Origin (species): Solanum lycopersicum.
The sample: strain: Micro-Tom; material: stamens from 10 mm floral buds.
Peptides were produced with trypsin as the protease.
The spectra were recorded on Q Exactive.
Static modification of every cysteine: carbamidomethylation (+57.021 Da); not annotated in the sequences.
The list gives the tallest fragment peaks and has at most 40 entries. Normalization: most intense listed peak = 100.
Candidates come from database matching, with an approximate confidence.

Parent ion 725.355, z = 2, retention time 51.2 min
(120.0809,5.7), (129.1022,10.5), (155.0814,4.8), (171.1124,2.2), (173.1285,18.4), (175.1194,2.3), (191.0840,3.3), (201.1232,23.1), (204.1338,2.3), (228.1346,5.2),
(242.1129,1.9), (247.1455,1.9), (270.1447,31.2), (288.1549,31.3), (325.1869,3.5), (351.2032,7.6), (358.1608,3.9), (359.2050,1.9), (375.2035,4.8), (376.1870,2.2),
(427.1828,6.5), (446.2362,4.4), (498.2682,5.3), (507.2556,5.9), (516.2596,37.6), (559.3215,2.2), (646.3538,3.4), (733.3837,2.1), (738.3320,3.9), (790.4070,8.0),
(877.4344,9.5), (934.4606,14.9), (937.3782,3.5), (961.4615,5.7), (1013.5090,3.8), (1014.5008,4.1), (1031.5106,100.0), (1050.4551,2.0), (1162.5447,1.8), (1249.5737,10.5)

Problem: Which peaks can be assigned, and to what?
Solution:
y1 +R: 175.1194
y3 +SP: 359.2050
y4 +S: 446.2362
y5 +L: 559.3215
y6 +S: 646.3538
y7 +S: 733.3837
y8 +G: 790.4070
y9 +S: 877.4344
y10 +G: 934.4606
y11 +P: 1031.5106
y11^2: 516.2596
y12 +M: 1162.5447
y13 +S: 1249.5737
b2 +SL: 201.1232
b3 +S: 288.1549
y11-H2O: 1013.5090
y11-H2O^2: 507.2556
b3-H2O: 270.1447
a2: 173.1285
int(PG): 155.0814
int(PGS): 242.1129

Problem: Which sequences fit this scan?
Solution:
- SLSMPGSGSSLSSPR (0.99)